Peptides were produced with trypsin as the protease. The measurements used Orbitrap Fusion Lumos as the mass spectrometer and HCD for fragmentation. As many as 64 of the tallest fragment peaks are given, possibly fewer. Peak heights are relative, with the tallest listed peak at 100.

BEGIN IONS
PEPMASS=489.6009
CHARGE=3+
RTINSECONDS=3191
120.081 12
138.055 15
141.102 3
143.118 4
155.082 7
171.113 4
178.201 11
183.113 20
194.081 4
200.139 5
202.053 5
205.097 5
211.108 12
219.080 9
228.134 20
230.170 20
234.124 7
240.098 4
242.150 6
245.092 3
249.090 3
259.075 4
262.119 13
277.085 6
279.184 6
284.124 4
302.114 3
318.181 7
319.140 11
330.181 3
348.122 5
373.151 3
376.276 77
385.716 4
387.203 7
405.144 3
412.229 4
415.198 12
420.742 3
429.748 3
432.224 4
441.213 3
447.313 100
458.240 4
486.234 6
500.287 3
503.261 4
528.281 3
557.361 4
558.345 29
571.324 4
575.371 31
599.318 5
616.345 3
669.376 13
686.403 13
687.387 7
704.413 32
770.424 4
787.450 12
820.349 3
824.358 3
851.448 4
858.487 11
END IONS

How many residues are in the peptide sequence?
It contains 11 residues.

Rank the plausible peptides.
LNFGLAM(+15.99)EQAK(+229.16) - 99%

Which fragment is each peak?
imm(F): 120.081
internal GL-CO: 143.118
internal GL: 171.113
a2: 200.139
internal FG: 205.097
b2-NH3: 211.108
internal AM(+15.99): 219.080
b2: 228.134
cleaved tag: 230.170
internal NF-CO: 234.124
internal GLA: 242.150
internal M(+15.99)E-CO: 249.090
internal M(+15.99)E-H2O: 259.075
internal NF: 262.119
internal M(+15.99)E: 277.085
internal FGL: 318.181
internal NFG: 319.140
internal AM(+15.99)E: 348.122
y1: 376.276
internal M(+15.99)EQ: 405.144
b4-NH3: 415.198
b4: 432.224
y2: 447.313
b5-NH3: 528.281
y3-H2O: 557.361
y3-NH3: 558.345
y3: 575.371
b6-NH3: 599.318
b6: 616.345
y4-H2O: 686.403
y4-NH3: 687.387
y4: 704.413
y5-CH4SO: 787.450
y5: 851.448
y6-CH4SO: 858.487

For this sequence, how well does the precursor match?
Theoretical m/z 489.6007; mass error +0.5 ppm.